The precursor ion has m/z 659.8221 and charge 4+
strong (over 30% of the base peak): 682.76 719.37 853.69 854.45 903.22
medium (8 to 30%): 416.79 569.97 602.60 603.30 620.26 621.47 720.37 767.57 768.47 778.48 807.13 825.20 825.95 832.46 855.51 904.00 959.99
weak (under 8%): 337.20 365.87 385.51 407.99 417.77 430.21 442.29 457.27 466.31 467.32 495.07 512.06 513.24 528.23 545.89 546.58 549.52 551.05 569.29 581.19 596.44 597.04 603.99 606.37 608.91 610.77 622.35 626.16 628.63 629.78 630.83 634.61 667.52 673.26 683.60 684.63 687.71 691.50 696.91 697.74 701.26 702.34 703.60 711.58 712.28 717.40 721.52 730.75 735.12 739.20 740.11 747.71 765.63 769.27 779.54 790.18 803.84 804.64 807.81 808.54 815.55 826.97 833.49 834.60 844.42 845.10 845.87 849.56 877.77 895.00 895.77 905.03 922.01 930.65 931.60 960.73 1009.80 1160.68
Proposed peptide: (cam)-C(cam)SDEAVLVGDGLSWGRFGPWSKR (0.30) or C(cam)SD(cam)EAVLVGDGLSWGRFGPWSKR (0.25) or C(cam)SDE(cam)AVLVGDGLSWGRFGPWSKR (0.20)
Ion assignments (best match):
853.69	y15++
682.76	y11++
903.22	y16++
719.37	b6+
602.60	y16+++
832.46	b7+
825.20	y14++
620.26	b5+
767.57	y13++
959.99	y17++
778.48	y21+++
807.13	y22+++
720.37	b6+ 13C
416.79	b7++
833.49	b7+ 13C
931.60	b8+
1160.68	b11+

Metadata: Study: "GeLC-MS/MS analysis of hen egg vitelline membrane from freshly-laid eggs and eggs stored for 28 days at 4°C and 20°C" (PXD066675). Sample species: Gallus gallus. Protease for the digest: trypsin. These spectra were measured on LTQ Orbitrap Velos. Fragment masses are of low resolution, good to about 0.5 m/z.